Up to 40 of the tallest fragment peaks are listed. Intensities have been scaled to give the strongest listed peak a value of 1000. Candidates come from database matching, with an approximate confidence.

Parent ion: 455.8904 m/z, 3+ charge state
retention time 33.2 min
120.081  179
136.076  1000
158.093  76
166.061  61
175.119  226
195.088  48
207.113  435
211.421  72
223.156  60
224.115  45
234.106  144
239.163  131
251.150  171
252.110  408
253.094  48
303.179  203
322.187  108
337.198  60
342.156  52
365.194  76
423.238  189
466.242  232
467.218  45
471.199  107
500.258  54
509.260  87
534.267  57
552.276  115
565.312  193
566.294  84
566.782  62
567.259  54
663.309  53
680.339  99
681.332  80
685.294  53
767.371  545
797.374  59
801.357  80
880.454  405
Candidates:
- AYGGHLSDVYGAR | confident, 99%
PTMs: none; Molecular formula: C60H88N18O19; Theoretical neutral mass: 1364.6473 Da; Precursor error: +1.5 ppm; Matched intensity: 71%; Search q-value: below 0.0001; Taxon: Brucella abortus; Stretches of unproven order: A1-G4, G11-A12
Peak labels:
- 136.076: immonium Y
- 158.093: y1-NH3
- 175.119: y1
- 195.088: int(GH)
- 207.113: a2
- 223.156: int(HL-CO)
- 251.150: int(HL)
- 252.110: int(GGH)
- 303.179: y3
- 365.194: int(GGHL)
- 466.242: y4
- 500.258: y9-H2O++
- 509.260: y9++
- 565.312: y5
- 663.309: y6-NH3
- 680.339: y6
- 767.371: y7
- 801.357: b8
- 880.454: y8
Probably mixed in: FAHDVDEETFR/3 at m/z 455.87, with y2 322.187, y3 423.238, b4 471.199, y4 552.276, b6 685.294

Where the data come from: Material from Brucella abortus was analysed. enzyme=trypsin. Spectra were acquired on Q Exactive.